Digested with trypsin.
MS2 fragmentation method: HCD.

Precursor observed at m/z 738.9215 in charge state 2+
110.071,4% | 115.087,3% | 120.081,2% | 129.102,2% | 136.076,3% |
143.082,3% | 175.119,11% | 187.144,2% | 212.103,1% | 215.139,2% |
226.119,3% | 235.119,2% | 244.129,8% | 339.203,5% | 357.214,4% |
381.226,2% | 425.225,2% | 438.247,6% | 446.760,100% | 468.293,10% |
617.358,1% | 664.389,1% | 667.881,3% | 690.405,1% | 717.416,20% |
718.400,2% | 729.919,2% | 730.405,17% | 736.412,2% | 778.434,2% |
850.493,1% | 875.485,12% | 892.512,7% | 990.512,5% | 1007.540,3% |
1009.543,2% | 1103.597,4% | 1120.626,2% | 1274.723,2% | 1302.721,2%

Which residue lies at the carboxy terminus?
Arginine, i.e. R.

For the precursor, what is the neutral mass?
Taking the proton mass 1.00728 off the m/z and then multiplying by 2 gives 1475.828 Da.

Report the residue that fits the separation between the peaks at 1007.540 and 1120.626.
The two peaks differ by 113.086; this matches leucine or isoleucine (L/I), residue mass 113.084.

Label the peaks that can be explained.
175.12 (y1 +R), 468.29 (y4 +PPV), 892.51 (y8), 446.76 (y8^2), 1007.54 (y9 +D), 1120.63 (y10 +I), 617.36 (y11^2 +I), 667.88 (y12^2 +T), 143.08 (b1 +(+43.01)-V), 244.13 (b2 +T), 357.21 (b3 +I), 1009.54 (b9), 1302.72 (b12 +PPV), 664.39 (y6-17), 778.43 (y7-17), 875.49 (y8-17), 438.25 (y8-17^2), 990.51 (y9-17), 1103.60 (y10-17), 226.12 (b2-18), 339.20 (b3-18), 115.09 (a1), 1274.72 (a12), 729.92 (parent-18^2), 730.41 (parent-17^2), 187.14 (int(TI-28)), 212.10 (int(PN)), 215.14 (int(TI)), 425.23 (int(PNGR))

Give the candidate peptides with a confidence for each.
{"(+43.01)-VTIIDPNGRPPVR": 0.85}

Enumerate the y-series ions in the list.
y1, y4, y8, y9, y10, y11 and y12.

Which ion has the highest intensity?
Ion: y8^2. m/z: 446.760. Corresponds to the last 8 residues (PNGRPPVR), charge 2+.